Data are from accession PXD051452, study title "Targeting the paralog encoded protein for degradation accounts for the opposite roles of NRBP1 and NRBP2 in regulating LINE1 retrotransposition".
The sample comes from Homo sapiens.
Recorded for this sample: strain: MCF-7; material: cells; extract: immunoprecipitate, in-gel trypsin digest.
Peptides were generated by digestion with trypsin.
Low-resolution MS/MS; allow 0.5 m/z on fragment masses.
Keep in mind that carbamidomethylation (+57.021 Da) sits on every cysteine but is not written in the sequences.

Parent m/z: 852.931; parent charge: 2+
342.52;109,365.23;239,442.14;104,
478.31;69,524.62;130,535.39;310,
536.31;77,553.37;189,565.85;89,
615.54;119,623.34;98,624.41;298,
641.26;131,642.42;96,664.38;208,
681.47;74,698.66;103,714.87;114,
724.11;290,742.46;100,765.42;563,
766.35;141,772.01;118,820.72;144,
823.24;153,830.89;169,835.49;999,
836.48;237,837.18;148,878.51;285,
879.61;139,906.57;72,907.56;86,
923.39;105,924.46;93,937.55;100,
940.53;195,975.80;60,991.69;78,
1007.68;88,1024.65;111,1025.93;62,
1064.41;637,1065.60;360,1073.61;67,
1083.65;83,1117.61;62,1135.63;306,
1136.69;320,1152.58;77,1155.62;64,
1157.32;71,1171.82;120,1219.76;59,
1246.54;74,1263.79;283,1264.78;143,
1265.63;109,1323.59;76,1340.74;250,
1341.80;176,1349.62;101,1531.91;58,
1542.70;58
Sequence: VDNIQAGELTEGIW(+3.99)R (90%)
Molecular formula: C73H117N21O26 | Theoretical neutral mass: 1703.8479 Da | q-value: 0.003 | Protein match: FACT complex subunit SSRP1 (SSRP1, Q08945) | Residues: 40-54 | Residues whose order the peaks leave open: V1-I4, W14-R15
Ions assigned:
y_9: 1064.41
y_6: 765.42
y_9 isotope: 1065.60
y_4: 535.39
y_10: 1135.63
b_6-NH3: 624.41
y_7: 878.51
y_11: 1263.79
b_13: 1340.74
y_2: 365.23
y_5: 664.38
b_9: 940.53
b_5-NH3: 553.37
b_13 isotope: 1341.80
y_11 isotope: 1264.78
y_6 isotope: 766.35
y_7 isotope: 879.61
b_6: 641.26
b_4: 442.14
b_6-H2O: 623.34
y_8: 1007.68
b_11-H2O: 1152.58
y_4 isotope: 536.31
b_13-NH3: 1323.59
b_7-NH3: 681.47
y_11-NH3: 1246.54
y_3: 478.31
y_10-H2O: 1117.61